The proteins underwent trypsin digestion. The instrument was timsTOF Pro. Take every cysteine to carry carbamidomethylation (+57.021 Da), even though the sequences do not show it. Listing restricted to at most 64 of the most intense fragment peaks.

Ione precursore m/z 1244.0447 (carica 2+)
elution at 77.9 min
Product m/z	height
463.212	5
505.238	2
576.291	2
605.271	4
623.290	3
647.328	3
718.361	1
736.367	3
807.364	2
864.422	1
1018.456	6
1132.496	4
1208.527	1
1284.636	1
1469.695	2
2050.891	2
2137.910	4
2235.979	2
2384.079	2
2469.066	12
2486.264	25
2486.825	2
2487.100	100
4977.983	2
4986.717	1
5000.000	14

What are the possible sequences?
SYVSWLQDNDFNPNCALCQR
Reliability: 99%

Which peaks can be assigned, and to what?
y3 (463.212) | y4 (576.291) | b5-H2O (605.271) | b5 (623.290) | y5 (647.328) | b6-H2O (718.361) | b6 (736.367) | y6 (807.364) | b7 (864.422) | y8 (1018.456) | y9 (1132.496) | b10 (1208.527) | y16 (2050.891) | y17 (2137.910)

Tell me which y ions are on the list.
y3, y4, y5, y6, y8, y9, y16 and y17.

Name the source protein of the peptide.
RING-type domain-containing protein (OKA104_LOCUS15126, A0A818XJQ6, Adineta steineri), residues 39 to 58 (other genes whose proteins hold it: 3).